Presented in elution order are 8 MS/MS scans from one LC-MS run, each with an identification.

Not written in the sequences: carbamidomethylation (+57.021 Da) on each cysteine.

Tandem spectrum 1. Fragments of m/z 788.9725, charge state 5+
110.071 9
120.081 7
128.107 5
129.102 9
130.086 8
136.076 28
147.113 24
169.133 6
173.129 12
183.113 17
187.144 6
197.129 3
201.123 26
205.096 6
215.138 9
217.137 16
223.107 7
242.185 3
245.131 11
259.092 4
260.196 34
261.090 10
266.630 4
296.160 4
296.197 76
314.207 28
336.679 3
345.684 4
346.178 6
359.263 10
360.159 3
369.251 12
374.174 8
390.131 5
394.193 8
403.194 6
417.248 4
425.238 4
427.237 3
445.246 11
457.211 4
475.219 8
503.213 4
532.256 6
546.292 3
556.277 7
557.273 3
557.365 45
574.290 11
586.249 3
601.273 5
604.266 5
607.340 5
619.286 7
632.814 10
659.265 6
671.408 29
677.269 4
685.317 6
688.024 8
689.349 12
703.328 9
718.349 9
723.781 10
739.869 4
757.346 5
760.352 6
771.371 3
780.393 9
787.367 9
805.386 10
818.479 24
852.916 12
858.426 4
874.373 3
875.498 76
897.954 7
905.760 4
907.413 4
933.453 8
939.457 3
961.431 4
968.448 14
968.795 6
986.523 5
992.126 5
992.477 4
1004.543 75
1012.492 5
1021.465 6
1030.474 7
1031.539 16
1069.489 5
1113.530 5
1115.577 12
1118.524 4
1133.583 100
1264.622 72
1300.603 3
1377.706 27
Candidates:
* REVM(+15.99)SVSYASTNLEWLHGCPPPYHTFEEPTYVK [0.90]
Fragment assignments: immonium H 110.071; immonium F 120.081; y1-H2O 129.102; y1-NH3 130.086; immonium Y 136.076; y1 147.113; b4++ 266.630; b7-H2O++ 394.193; b7++ 403.194; b4 532.256; y9++ 557.273; b5-H2O 601.273; y5 607.340; b5 619.286; b6 718.349; b7-H2O 787.367; b7 805.386; y14++ 852.916; b16-NH3++ 933.453; y16++ 961.431; b8 968.448; y8 1012.492; b9-H2O 1021.465; b18-NH3++ 1030.474; y9 1113.530; y21++ 1300.603
Looks chimeric with: VTLMEEGFNPTVIK/2 at m/z 789.41, with b2 201.123; y2 260.196; b3 314.207; y3 359.263; b4 445.246; y5 557.365; b5 574.290; y6 671.408; b6 703.328; b7 760.352; y8 875.498; b8 907.413; y10 1133.583; y11 1264.622; y12 1377.706

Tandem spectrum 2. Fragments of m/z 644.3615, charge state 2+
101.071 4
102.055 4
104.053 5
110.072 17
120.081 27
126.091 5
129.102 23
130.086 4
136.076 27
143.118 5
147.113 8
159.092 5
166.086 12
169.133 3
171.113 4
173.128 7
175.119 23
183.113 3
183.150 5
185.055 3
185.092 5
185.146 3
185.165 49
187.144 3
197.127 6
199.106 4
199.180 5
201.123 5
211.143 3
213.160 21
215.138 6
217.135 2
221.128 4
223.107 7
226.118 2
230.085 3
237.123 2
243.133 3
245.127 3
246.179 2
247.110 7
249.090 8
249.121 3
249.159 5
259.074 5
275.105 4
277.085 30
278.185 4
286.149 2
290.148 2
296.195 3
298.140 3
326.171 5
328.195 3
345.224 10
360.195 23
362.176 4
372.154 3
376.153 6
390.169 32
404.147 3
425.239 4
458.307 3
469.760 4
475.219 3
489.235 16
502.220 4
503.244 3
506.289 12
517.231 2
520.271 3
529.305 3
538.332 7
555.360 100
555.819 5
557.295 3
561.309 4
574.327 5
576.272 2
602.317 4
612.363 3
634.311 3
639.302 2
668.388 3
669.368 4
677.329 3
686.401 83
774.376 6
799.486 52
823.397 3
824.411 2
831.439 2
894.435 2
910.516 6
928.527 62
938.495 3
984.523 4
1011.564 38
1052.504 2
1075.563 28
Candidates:
* LVM(+15.99)ELMPIGLR [0.99]
Protein's organism: Mus musculus
Fragment assignments: immonium E 102.055; immonium M 104.053; int(IG-CO) 143.118; int(IG) 171.113; y1 175.119; int(PI-CO) 183.150; a2 185.165; int(PI) 211.143; b2 213.160; int(EL-CO) 215.138; int(EL) 243.133; int(VM(+15.99)) 247.110; int(M(+15.99)E-CO) 249.090; int(M(+15.99)E-H2O) 259.074; int(M(+15.99)E) 277.085; y5++ 278.185; b3-CH4SO 296.195; y3-NH3 328.195; y3 345.224; b3 360.195; int(VM(+15.99)E) 376.153; int(M(+15.99)EL) 390.169; b4-CH4SO 425.239; y4 458.307; b4 489.235; y5-NH3 538.332; y5 555.360; a5 574.327; b5 602.317; parent-CH4SO++ 612.363; y6-NH3 669.368; y6 686.401; y7 799.486; y8-H2O 910.516; y8 928.527; y9-CH4SO 1011.564; y9 1075.563

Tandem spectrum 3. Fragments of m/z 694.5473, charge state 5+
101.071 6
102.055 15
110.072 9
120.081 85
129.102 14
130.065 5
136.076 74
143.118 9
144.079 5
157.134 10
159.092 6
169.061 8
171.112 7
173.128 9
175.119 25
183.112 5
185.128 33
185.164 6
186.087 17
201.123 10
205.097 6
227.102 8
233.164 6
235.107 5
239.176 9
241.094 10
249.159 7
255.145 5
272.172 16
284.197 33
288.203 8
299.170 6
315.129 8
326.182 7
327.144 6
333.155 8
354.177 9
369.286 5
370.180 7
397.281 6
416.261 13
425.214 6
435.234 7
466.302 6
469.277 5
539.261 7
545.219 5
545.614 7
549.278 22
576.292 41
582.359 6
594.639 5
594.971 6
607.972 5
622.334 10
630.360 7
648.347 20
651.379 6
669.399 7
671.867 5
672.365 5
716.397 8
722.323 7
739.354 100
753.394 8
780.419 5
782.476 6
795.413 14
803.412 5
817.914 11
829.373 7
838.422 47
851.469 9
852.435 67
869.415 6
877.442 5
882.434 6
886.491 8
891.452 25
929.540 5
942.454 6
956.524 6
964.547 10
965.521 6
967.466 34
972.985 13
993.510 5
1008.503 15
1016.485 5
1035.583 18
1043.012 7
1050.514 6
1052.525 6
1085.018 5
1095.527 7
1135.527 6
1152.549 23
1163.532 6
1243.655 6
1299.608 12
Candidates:
* EFIKRFGDIHVYEFYASTEGNIGFVNYPR [0.99]
Protein's organism: Mus musculus
Fragment assignments: a1 102.055; immonium H 110.072; immonium F 120.081; immonium Y 136.076; y1 175.119; y2-NH3 255.145; y2 272.172; y3 435.234; b13+++ 545.614; y4 549.278; b14+++ 594.639; b14+++ isotope 594.971; b10++ 622.334; y5 648.347; b11++ 671.867; b11++ isotope 672.365; b12++ 753.394; y6 795.413; b13++ 817.914; y7 852.435; b14++ 891.452; y8 965.521; b15++ 972.985; b8 993.510; b16++ 1008.503; b17-H2O++ 1043.012; b10 1243.655
Looks chimeric with: IAVIGQSLFGQEVYCQLR/3 at m/z 694.37, with b2 185.128; b3 284.197; y2 288.203; b4 397.281; y3 416.261; y4 576.292; b6 582.359; y5 739.354; b8 782.476; y6 838.422; b9 929.540; y7 967.466; y8 1095.527; y9 1152.549; y10 1299.608

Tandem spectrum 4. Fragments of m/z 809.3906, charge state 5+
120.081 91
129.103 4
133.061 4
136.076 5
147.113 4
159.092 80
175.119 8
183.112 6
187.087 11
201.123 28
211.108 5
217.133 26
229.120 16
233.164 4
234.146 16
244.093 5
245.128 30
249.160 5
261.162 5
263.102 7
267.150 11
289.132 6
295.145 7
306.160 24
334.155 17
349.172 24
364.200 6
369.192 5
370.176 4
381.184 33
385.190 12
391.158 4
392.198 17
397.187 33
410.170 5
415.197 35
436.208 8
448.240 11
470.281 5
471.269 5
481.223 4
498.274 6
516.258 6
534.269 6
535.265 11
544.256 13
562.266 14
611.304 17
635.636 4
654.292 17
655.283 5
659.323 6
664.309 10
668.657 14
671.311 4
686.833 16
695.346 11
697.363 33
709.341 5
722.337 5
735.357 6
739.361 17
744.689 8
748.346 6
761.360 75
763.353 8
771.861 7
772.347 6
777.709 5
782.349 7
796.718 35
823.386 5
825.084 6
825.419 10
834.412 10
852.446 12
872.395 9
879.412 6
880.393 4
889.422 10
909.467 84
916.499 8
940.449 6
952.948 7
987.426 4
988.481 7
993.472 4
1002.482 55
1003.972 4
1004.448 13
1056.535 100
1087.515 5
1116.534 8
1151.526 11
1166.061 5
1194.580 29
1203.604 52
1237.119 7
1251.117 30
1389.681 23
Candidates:
* LFVTHGGMNSVMEAVHHGVPMVGIPFFFDQPENM(+15.99)VR [0.90]
Protein's organism: Mus musculus
Fragment assignments: immonium F 120.081; y1 175.119; a2 233.164; b2 261.162; y6++ 381.184; int(GVPM) 385.190; int(PFF) 392.198; int(FFD) 410.170; y7-H2O++ 436.208; y4-CH4SO 471.269; int(PMVGI) 498.274; y4 535.265; b18+++ 635.636; int(PFFFD) 654.292; y5 664.309; b19+++ 668.657; y6-CH4SO 697.363; b21+++ 744.689; y6 761.360; y12++ 771.861; b22+++ 777.709; int(PFFFDQ) 782.349; b23+++ 796.718; y7-CH4SO 825.419; b24+++ 834.412; y7-NH3 872.395; y7 889.422; y8-CH4SO 940.449; b18++ 952.948; y8-NH3 987.426; b19-H2O++ 993.472; b19++ 1002.482; y8 1004.448; y9-CH4SO 1087.515; b21++ 1116.534; y9 1151.526; b22++ 1166.061; b23++ 1194.580; b24++ 1251.117
Looks chimeric with: EVWFFGLQYVDSK/2 at m/z 809.40, with y1 147.113; b2 229.120; y2 234.146; y3 349.172; b3 415.197; y4 448.240; b4 562.266; y5 611.304; y6 739.361; y7 852.446; y8 909.467; y9 1056.535; y10 1203.604; y11 1389.681

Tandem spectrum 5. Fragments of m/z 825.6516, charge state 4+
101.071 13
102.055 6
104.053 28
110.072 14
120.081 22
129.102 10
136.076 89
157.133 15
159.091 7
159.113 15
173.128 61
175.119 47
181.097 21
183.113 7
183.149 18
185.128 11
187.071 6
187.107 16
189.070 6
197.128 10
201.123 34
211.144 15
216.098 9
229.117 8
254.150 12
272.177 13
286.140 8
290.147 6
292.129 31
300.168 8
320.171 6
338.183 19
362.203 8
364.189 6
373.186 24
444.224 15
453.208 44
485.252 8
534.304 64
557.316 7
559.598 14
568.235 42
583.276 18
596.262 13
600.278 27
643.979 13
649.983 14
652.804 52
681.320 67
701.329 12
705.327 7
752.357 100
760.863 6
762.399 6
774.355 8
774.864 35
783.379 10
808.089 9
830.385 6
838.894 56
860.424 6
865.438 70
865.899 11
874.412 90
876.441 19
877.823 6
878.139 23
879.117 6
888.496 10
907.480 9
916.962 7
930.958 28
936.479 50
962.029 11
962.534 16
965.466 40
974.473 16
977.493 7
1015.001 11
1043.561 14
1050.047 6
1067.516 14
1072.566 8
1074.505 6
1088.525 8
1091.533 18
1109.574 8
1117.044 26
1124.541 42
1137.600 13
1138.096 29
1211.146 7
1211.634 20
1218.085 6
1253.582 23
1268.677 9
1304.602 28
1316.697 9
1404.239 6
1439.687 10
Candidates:
* SLHFDPQDHNLPFQAISVEGMAIALDYDR [0.99]
Protein's organism: Mus musculus
Fragment assignments: immonium Q 101.071; immonium E 102.055; immonium M 104.053; immonium H 110.072; immonium F 120.081; immonium Y 136.076; int(AI-CO) 157.133; int(SV-CO) 159.113; a2 173.128; y1 175.119; b2-H2O 183.113; int(LP-CO) 183.149; int(AI) 185.128; int(EG) 187.071; int(SV) 187.107; int(GM) 189.070; b2 201.123; int(LP) 211.144; int(VE) 229.117; int(VEG) 286.140; y2 290.147; b3-H2O 320.171; b3 338.183; int(PFQ) 373.186; int(PFQA) 444.224; y3 453.208; b4 485.252; b14+++ 559.598; y4 568.235; b15+++ 583.276; b10++ 596.262; b5 600.278; b17+++ 649.983; b11++ 652.804; y5 681.320; b12++ 701.329; int(PQDHNL) 705.327; y6 752.357; b13++ 774.864; b14-NH3++ 830.385; b14++ 838.894; y7 865.438; b15-NH3++ 865.899; b15++ 874.412; y16++ 876.441; b16++ 930.958; y8 936.479; b17-H2O++ 965.466; b17++ 974.473; b18-H2O++ 1015.001; y9 1067.516; b19++ 1088.525; b20++ 1117.044; y10 1124.541; b22++ 1218.085; y11 1253.582; b11 1304.602; y13 1439.687
Looks chimeric with: WILQMGFPVITVNTNTGEISQK/3 at m/z 826.10, with b2 300.168; y3 362.203; y7 762.399; y9 977.493; b9 1072.566; y10 1091.533

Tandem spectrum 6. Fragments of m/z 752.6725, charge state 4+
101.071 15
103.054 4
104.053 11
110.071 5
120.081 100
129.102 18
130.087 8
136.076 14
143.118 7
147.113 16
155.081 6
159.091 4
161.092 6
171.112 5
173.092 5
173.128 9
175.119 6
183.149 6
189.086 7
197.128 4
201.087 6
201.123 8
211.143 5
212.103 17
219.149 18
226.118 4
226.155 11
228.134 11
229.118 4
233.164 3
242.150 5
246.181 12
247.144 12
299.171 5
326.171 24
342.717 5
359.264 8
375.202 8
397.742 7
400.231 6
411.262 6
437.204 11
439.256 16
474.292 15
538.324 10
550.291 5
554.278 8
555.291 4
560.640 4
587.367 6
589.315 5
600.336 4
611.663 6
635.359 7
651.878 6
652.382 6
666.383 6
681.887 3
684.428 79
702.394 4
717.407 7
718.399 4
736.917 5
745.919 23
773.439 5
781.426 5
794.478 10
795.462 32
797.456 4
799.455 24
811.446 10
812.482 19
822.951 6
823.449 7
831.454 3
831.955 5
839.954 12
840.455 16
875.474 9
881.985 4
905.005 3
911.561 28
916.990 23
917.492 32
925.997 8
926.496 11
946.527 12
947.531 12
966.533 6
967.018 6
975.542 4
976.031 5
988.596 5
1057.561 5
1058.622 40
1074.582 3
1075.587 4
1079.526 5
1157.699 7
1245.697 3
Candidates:
* TSPKSVKFLFGGLAGMGATVFVQPLDLVK [0.99]
Protein's organism: Mus musculus
Fragment assignments: immonium Q 101.071; immonium M 104.053; immonium F 120.081; y1-H2O 129.102; y1-NH3 130.087; int(GL-CO) 143.118; y1 147.113; int(AT-H2O) 155.081; a2 161.092; int(GL) 171.112; int(AT) 173.092; int(TV-CO) 173.128; int(PL-CO) 183.149; b2 189.086; int(TV) 201.123; int(PL) 211.143; int(VF-CO) 219.149; int(QP) 226.118; int(PK) 226.155; int(VQ) 228.134; int(LD) 229.118; int(GLA) 242.150; y2 246.181; int(VF) 247.144; int(GGLA) 299.171; int(PLD) 326.171; y6++ 342.717; y3 359.264; int(FVQ) 375.202; y7-H2O++ 397.742; int(PLDL) 439.256; y4 474.292; int(PLDLV) 538.324; y5 587.367; b6 600.336; b13++ 681.887; y6 684.428; b14++ 717.407; b15-H2O++ 736.917; b15++ 745.919; y7-H2O 794.478; y7-NH3 795.462; b16++ 811.446; y7 812.482; y16++ 823.449; b17-NH3++ 831.454; b17-NH3++ isotope 831.955; b17++ 839.954; b17++ isotope 840.455; b18++ 875.474; y8 911.561; b19-H2O++ 916.990; b19-NH3++ 917.492; b19++ 925.997; b19++ isotope 926.496; b20-H2O++ 966.533; b20-NH3++ 967.018; b20++ 975.542; b9 988.596; y9 1058.622; y10 1157.699; y24-NH3++ 1245.697

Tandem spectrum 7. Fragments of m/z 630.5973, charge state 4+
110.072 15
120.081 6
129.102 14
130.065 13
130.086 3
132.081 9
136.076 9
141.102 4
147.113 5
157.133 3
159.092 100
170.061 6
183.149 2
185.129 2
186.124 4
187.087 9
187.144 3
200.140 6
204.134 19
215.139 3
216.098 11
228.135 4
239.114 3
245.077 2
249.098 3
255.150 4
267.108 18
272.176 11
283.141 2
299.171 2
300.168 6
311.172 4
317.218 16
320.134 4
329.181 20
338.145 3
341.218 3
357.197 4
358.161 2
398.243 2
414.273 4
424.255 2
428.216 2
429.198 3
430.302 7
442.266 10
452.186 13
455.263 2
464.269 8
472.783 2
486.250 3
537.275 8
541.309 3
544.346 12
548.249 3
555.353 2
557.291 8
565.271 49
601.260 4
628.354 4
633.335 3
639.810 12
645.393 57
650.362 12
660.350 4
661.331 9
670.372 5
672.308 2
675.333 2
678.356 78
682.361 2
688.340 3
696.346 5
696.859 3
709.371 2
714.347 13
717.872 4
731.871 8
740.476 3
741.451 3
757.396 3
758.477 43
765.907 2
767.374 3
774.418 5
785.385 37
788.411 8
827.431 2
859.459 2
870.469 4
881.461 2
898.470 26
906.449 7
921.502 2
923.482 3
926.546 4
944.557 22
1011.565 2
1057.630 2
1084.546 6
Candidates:
* HEANLLPMKEDLALWLTNLLGK [0.99]
Protein's organism: Mus musculus
Fragment assignments: immonium H 110.072; y1-H2O 129.102; y1-NH3 130.086; y1 147.113; int(LA-CO) 157.133; immonium W 159.092; int(LA) 185.129; y2-H2O 186.124; int(LT-CO) 187.144; int(NL-CO) 200.140; y2 204.134; int(LT) 215.139; int(TN) 216.098; int(NL) 228.135; a2 239.114; int(ED) 245.077; b2-H2O 249.098; b2 267.108; int(LW-CO) 272.176; b5++ 283.141; int(ANL) 299.171; int(LW) 300.168; int(LTN-H2O) 311.172; y3 317.218; b3-H2O 320.134; int(LTN) 329.181; b3 338.145; int(NLL) 341.218; int(PMK) 357.197; int(EDL) 358.161; int(NLLG) 398.243; int(EANL) 428.216; int(EDLA) 429.198; y4 430.302; int(LTNL) 442.266; b4 452.186; y8-NH3++ 464.269; y8++ 472.783; a5 537.275; y5 544.346; b5-NH3 548.249; b5 565.271; int(PMKED) 601.260; b11++ 639.810; y6 645.393; a6 650.362; b6-H2O 660.350; b6-NH3 661.331; b6 678.356; b12++ 696.346; int(PMKEDL) 714.347; b13++ 731.871; y7-NH3 741.451; b7-H2O 757.396; y7 758.477; b14++ 788.411; b15++ 881.461; b8 906.449; y16++ 921.502; y8-H2O 926.546; y8 944.557; y9 1057.630

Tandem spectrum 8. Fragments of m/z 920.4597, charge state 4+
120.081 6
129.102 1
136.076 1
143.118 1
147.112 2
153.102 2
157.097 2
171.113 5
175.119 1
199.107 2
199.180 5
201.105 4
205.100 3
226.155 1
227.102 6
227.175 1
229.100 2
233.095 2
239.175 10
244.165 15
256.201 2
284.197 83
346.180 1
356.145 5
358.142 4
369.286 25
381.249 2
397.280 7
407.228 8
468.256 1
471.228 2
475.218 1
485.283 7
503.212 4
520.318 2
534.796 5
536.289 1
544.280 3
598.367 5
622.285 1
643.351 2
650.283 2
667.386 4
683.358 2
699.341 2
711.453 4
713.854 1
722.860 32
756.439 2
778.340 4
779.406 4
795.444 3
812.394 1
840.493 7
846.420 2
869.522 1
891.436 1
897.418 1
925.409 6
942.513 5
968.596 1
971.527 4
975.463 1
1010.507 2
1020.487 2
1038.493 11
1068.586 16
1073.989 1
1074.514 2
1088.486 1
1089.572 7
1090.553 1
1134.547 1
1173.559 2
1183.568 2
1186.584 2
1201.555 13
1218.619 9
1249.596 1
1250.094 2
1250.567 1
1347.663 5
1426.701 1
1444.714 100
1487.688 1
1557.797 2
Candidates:
* TMLFNIHSLEWDKELCEFFGIPMEILPNVR [0.90]
Protein's organism: Mus musculus
Fragment assignments: immonium F 120.081; y1 175.119; a2 205.100; b2 233.095; b3 346.180; y4-NH3 468.256; y4 485.283; y9++ 534.796; y5 598.367; y6 711.453; y7 840.493; y8 971.527; y9 1068.586; b17++ 1073.989; b10 1186.584; b12 1487.688
Looks chimeric with: LGLIPEEFFQFLYPK/2 at m/z 921.00, with y1 147.112; b2 171.113; y2 244.165; b3 284.197; b4 397.280; y3 407.228; y6 795.444; y7 942.513; y8 1089.572; y9 1218.619; y10 1347.663; y11 1444.714; y12 1557.797

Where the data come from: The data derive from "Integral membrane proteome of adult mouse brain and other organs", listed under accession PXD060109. The analysed material came from Mus musculus. Recorded for this sample: genotype: wild type; material: kidney; extract: integral membrane fraction (carbonate-extracted); time: adult. Digested with trypsin.